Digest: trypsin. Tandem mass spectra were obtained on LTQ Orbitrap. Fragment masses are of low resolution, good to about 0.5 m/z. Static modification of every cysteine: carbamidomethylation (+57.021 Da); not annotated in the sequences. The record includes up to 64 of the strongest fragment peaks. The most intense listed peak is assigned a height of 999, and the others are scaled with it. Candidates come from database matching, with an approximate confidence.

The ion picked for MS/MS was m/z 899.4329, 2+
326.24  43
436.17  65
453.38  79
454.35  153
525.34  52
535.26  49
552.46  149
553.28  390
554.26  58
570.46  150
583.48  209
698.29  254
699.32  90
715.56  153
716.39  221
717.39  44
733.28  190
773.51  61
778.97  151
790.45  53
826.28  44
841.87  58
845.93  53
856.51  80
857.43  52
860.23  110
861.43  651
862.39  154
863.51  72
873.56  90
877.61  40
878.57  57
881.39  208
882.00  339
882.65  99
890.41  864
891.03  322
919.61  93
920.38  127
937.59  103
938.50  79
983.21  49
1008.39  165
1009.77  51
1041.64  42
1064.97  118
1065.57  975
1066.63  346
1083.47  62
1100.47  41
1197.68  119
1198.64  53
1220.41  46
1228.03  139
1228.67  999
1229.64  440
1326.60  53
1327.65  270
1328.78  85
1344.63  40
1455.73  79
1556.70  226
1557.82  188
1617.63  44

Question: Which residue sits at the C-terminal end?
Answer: R, that is, arginine.

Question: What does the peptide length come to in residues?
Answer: It contains 14 residues.

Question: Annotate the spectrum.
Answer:
y_4+ 583.48
y_5+ 698.29
y_6+ 861.43
y_7+ 1008.39
y_8+ 1065.57
y_9+ 1228.67
y_10+ 1327.65
y_11+ 1455.73
y_12+ 1556.70
y_12++ 778.97
b_5+ 570.46
b_6+ 733.28
b_7+ 790.45
b_8+ 937.59
b_9+ 1100.47
b_11+ 1344.63
b_13+ 1617.63
y_3-H2O+ 436.17
b_3-NH3+ 326.24
b_4-H2O+ 453.38
b_5-H2O+ 552.46
b_5-NH3+ 553.28
b_6-H2O+ 715.56
b_6-NH3+ 716.39
b_7-NH3+ 773.51
b_8-H2O+ 919.61
b_8-NH3+ 920.38
b_9-NH3+ 1083.47
b_10-H2O+ 1197.68
b_11-H2O+ 1326.60
y_3+ or b_4-NH3+ 454.35
parent-H2O++ 890.41
b_5-NH3+ M+1 554.26
y_5+ M+1 699.32
b_6-NH3+ M+1 717.39
y_6+ M+1 862.39
b_8+ M+1 938.50
y_8+ M+1 1066.63
y_9+ M+1 1229.64
y_10+ M+1 1328.78
y_12+ M+1 1557.82

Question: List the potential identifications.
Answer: QITQVYGFYDECLR[Label:13C(6)] (99%)

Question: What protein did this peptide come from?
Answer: Serine/threonine-protein phosphatase 4 catalytic subunit (Ppp4c, P97470), residues 119 to 132 (not unique: other genes encoding it, 2).

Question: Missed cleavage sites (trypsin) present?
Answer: None present.